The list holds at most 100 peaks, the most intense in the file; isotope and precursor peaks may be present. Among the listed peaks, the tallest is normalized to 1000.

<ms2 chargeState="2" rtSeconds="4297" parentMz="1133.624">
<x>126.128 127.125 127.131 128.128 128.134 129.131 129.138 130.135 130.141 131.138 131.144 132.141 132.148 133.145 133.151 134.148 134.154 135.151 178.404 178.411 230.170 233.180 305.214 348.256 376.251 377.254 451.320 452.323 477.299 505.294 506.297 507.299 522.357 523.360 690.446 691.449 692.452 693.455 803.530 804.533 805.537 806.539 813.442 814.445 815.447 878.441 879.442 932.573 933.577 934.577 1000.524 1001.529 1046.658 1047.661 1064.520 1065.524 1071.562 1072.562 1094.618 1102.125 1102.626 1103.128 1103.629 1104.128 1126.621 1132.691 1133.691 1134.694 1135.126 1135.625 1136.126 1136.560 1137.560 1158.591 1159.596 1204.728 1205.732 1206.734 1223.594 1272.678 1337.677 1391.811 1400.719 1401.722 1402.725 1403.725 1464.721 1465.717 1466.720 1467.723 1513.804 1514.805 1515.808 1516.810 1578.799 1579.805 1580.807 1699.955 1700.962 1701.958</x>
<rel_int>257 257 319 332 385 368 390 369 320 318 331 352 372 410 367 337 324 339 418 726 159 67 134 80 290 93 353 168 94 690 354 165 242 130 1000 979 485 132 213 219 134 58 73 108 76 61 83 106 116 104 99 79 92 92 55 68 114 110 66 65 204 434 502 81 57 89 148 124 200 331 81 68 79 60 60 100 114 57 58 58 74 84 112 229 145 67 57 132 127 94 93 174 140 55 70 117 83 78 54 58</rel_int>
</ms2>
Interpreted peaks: 451.320: y1; 522.357: y2; 690.446: y4; 803.530: y5; 932.573: y6; 376.251: b1; 505.294: b2; 813.442: b5-CH4SO; 348.256: a1; 477.299: a2; 305.214: whole tag; 126.128: reporter; 127.125: reporter; 127.131: reporter; 128.128: reporter; 128.134: reporter; 129.131: reporter; 129.138: reporter; 130.135: reporter; 130.141: reporter; 131.138: reporter; 131.144: reporter; 132.141: reporter; 132.148: reporter; 133.145: reporter; 133.151: reporter; 134.148: reporter; 134.154: reporter; 135.151: reporter; 377.254: b1 isotope; 452.323: y1 isotope; 506.297: b2 isotope; 507.299: b2 2nd isotope; 523.360: y2 isotope; 804.533: y5 isotope; 805.537: y5 2nd isotope; 806.539: y5 3rd isotope; 933.577: y6 isotope; 934.577: y6 2nd isotope
Peptide: [TMTpro]-AEPM[Oxidation]QWASLELPAAK[TMTpro]
Confidence: 0.99
Modifications: a TMTpro tag on the N-terminus, oxidation on M4 and a TMTpro tag on K15; Elemental formula: C90[13C]14H166N20[15N]4O29S; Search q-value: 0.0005; Source protein: Cysteine and histidine-rich domain-containing protein 1 (CHORDC1, Q9UHD1); Taxon: Homo sapiens; Measured neutral mass: 2265.233 Da; Order taken from the database: P3-L9, P12-A13

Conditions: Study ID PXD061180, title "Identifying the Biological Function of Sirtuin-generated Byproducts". Sample from Homo sapiens. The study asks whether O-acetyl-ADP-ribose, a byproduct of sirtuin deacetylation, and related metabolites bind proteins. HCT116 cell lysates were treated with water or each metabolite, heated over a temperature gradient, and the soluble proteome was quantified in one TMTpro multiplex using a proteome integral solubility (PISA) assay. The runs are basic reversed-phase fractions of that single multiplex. Sample conditions: strain: HCT116; material: cell lysate; extract: soluble fraction after 48-58 °C heat gradient; multiplexed treatments: water control, O-acetyl-ADP-ribose, ADP-ribose, nicotinamide, NAD, AMP (1 mM each). The digesting enzyme was trypsin. Instrument and fragmentation method: Orbitrap Fusion Lumos, HCD.